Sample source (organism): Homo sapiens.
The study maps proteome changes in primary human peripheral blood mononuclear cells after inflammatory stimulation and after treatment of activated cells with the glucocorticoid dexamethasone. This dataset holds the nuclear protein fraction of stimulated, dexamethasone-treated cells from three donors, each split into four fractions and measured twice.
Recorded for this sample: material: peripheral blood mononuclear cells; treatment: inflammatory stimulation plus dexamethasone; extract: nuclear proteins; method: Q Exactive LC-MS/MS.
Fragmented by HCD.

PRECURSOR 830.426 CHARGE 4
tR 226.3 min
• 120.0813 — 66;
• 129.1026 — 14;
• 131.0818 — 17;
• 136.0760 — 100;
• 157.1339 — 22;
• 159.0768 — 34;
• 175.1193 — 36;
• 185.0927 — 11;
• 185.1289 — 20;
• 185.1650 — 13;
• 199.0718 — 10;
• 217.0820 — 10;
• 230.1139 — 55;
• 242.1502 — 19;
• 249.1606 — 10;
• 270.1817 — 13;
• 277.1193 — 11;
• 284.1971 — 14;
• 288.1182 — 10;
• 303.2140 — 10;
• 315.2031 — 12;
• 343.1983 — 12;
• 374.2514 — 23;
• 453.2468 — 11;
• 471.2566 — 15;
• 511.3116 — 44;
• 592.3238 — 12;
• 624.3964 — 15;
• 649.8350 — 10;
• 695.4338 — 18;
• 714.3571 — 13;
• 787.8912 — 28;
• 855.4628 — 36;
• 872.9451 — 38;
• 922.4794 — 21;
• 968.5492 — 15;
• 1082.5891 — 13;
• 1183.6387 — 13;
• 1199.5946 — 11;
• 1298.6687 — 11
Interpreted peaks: 136.0760 is Y immonium, 120.0813 is F immonium, 230.1139 is b3, 511.3116 is y4, 872.9451 is y15++, 855.4628 is y7, 175.1193 is y1, 159.0768 is b2, 787.8912 is y13++, 374.2514 is y3, 157.1339 is int(AI-CO), 922.4794 is y16++, 185.1289 is int(AI), 242.1502 is int(LQ), 695.4338 is y6, 131.0818 is a2, 471.2566 is b6, 968.5492 is y8, 624.3964 is y5, 1082.5891 is y9, 714.3571 is y12++, 270.1817 is int(LVG), 1183.6387 is y10, 343.1983 is b4, 592.3238 is y10++, 315.2031 is a4, 1298.6687 is y11, 453.2468 is b6-H2O, 277.1193 is int(FE), 1199.5946 is b13, 303.2140 is y2, 649.8350 is y11++, 288.1182 is int(EAS), 217.0820 is int(SE), 199.0718 is int(SE-H2O)
Top hit: SAAIGALQEASEAYLVGLFEDTNLC[Carbamidomethyl]AIHAKR
Est. probability: 99%
Mods: carbamidomethylation on C25
Elemental formula: C145H232N40O47S
Theoretical neutral mass: 3317.6714 Da
Cleavages seen: 20 of 30
Precursor neutral mass: 3317.675 Da
Stretches of unproven order: S1-A2, G5-A6, L7-A13, Y14-L15, G17-L18